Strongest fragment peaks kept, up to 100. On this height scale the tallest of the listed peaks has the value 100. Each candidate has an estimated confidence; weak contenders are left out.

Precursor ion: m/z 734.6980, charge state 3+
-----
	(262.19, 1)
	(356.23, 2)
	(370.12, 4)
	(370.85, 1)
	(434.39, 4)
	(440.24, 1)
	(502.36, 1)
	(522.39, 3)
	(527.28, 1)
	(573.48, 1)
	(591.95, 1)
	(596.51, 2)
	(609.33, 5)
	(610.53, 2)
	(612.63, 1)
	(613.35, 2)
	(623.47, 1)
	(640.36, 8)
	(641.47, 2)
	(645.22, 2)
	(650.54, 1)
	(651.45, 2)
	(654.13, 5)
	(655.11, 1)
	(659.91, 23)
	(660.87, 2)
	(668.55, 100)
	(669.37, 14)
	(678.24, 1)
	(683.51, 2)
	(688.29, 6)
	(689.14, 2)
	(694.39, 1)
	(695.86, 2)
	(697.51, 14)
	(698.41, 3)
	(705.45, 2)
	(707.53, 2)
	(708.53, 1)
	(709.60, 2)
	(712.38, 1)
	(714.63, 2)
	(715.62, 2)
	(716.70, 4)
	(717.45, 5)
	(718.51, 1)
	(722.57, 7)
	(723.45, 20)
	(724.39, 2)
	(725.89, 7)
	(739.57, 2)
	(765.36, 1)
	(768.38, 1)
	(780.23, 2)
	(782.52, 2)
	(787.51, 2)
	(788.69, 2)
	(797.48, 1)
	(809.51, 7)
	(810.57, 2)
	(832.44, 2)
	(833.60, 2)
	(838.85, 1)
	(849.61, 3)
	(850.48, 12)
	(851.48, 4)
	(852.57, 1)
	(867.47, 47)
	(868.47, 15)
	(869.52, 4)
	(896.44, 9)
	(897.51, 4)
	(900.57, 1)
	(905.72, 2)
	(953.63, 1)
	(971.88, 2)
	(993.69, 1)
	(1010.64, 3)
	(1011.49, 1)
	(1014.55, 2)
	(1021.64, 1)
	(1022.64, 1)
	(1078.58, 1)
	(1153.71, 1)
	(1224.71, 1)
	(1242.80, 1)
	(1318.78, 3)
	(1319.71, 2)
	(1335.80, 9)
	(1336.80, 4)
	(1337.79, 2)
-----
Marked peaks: 522.39 is y4, 609.33 is y5 +S, 722.57 is y6 +L, 809.51 is y7 +S, 1010.64 is y9 +NS, 1335.80 is y13, 668.55 is y13(2+), 640.36 is b6, 867.47 is b8 +VQ, 697.51 is b14(2+), 723.45 is y14-H2O(2+), 850.48 is b8-NH3, 610.53 is y5 M+1, 641.47 is b6 M+1, 810.57 is y7 M+1, 851.48 is b8-NH3 M+1, 868.47 is b8 M+1, 1011.49 is y9 M+1, 1336.80 is y13 M+1
Shortlist: {"VPNTNNVQPGGNNSSLSFLDK": 0.99}
PTMs: none
Elemental formula: C93H148N28O34
Theoretical neutral mass: 2201.0713 Da
Precursor mass error: +0.4 ppm
Share of listed intensity explained: 59%
Bonds covered: 7 of 20
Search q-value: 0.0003
Protein: Permease (CD630_27040, Q183D7)
Position in protein: 2-22
Species: Clostridioides difficile
Observed mass: 2201.072 Da

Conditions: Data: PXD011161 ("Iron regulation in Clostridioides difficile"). The origin of the sample is Clostridioides difficile 050-P50-2011. Enzyme used for proteolysis: trypsin. The peptide ions were fragmented by CID; the mass spectrometer was LTQ Orbitrap Elite. Fragment masses are of low resolution, good to about 0.5 m/z.